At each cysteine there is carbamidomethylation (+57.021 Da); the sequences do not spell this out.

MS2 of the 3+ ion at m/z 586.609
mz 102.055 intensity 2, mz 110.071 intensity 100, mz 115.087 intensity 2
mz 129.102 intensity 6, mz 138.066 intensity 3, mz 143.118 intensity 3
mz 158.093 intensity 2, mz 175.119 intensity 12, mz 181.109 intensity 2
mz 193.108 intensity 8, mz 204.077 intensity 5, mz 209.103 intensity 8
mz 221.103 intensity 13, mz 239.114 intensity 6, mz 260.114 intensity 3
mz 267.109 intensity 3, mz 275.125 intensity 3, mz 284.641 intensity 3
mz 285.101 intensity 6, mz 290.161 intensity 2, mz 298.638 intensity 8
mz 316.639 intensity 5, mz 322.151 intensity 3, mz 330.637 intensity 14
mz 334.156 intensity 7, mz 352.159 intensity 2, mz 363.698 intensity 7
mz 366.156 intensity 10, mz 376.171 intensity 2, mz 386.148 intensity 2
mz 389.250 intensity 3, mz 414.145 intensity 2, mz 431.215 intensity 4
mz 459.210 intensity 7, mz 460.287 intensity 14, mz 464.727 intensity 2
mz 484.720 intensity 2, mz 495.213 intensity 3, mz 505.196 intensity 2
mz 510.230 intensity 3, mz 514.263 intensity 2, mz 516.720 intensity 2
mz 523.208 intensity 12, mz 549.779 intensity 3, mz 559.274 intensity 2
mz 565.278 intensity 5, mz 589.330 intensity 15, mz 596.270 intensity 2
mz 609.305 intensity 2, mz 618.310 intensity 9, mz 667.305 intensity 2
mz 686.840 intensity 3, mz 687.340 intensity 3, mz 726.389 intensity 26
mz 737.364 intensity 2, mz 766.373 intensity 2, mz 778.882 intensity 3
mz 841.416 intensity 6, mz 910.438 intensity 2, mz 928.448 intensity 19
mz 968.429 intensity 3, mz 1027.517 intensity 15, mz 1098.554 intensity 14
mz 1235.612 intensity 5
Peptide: HM[+15.9949]THHAVSDHEATLR, 0.99
Chemical formula: C72H112N26O24S; Theoretical neutral mass: 1756.8063 Da; Explained intensity: 84%; Cleavages seen: 12 of 14; Residues whose order the peaks leave open: H1-M2, T13-L14
Interpreted peaks:
m/z 175.12: y1
m/z 389.25: y3
m/z 460.29: y4
m/z 589.33: y5
m/z 726.39: y6
m/z 363.70: y6++
m/z 841.42: y7
m/z 928.45: y8
m/z 464.73: y8++
m/z 1027.52: y9
m/z 514.26: y9++
m/z 1098.55: y10
m/z 549.78: y10++
m/z 1235.61: y11
m/z 618.31: y11++
m/z 686.84: y12++
m/z 737.36: y13++
m/z 285.10: b2
m/z 386.15: b3
m/z 523.21: b4
m/z 330.64: b5++
m/z 366.16: b6++
m/z 459.21: b8++
m/z 516.72: b9++
m/z 158.09: y1-NH3
m/z 910.44: y8-H2O
m/z 609.31: y11-H2O++
m/z 221.10: b2-CH4SO
m/z 322.15: b3-CH4SO
m/z 505.20: b4-H2O
m/z 596.27: b5-CH4SO
m/z 667.31: b6-CH4SO
m/z 766.37: b7-CH4SO
m/z 968.43: b9-CH4SO
m/z 495.21: a4
m/z 565.28: precursor-CH4SO+++
m/z 181.11: internal HA-CO
m/z 209.10: internal HA
m/z 239.11: internal TH
m/z 267.11: internal HE
m/z 275.13: internal HH
m/z 376.17: internal THH
m/z 102.06: imm. E
m/z 110.07: imm. H
m/z 687.34: y12++ M+1

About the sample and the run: The sample comes from Homo sapiens. Recorded for this sample: strain: EBV-transformed B-lymphoblastoid cell line; material: cells; medium: RPMI with 10% fetal calf serum; extract: HLA-DQ bound peptides, anti-DQ affinity purification and acid elution; method: nano-LC C18, Q Exactive data-dependent acquisition, positive mode. The fragments were produced by HCD.